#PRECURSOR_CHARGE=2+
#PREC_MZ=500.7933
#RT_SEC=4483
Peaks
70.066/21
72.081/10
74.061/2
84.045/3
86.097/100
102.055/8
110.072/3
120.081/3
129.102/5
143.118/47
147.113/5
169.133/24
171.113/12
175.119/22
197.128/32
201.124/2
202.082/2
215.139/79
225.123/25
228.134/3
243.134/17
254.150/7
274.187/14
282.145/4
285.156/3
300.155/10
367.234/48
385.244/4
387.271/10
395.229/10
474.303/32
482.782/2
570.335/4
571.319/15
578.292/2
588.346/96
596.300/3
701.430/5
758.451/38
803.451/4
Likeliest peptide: ELGINSLVR
Est. probability: 0.99
Mods: none; Formula: C43H77N13O14; Calculated monoisotopic mass: 999.5713 Da; Precursor mass error: +0.8 ppm; Backbone bonds with an ion: 7 of 8; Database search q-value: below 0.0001; From protein: Glycogen debranching enzyme (CNAG_04879, J9VS96); Location: 653-661; Measured neutral mass: 999.572 Da; Stretches of unproven order: E1-L2
Ions assigned: y1 +R at 175.119 | y2 +V at 274.187 | y3 +L at 387.271 | y4 +S at 474.303 | y5 +N at 588.346 | y6 +I at 701.430 | y7 +G at 758.451 | b2 +EL at 243.134 | b3 +G at 300.155 | y5-H2O at 570.335 | y5-NH3 at 571.319 | b2-H2O at 225.123 | b3-H2O at 282.145 | b4-H2O at 395.229 | b6-H2O at 596.300 | a1 at 102.055 | a2 at 215.139 | internal-LG-CO at 143.118 | internal-LG at 171.113 | internal-SL at 201.124 | internal-NS at 202.082 | internal-IN at 228.134 | internal-GIN at 285.156 | V immonium at 72.081 | E-H2O immonium at 84.045 | L/I immonium at 86.097

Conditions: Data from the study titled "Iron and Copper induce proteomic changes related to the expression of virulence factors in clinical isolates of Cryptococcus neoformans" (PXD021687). Source species: Cryptococcus neoformans VNI. Sample conditions: strain: clinical isolate 2807 (VNI); material: cytoplasmic protein extract of yeast cells; medium: minimal medium. Digestion enzyme: trypsin. Which instrument? Q Exactive HF.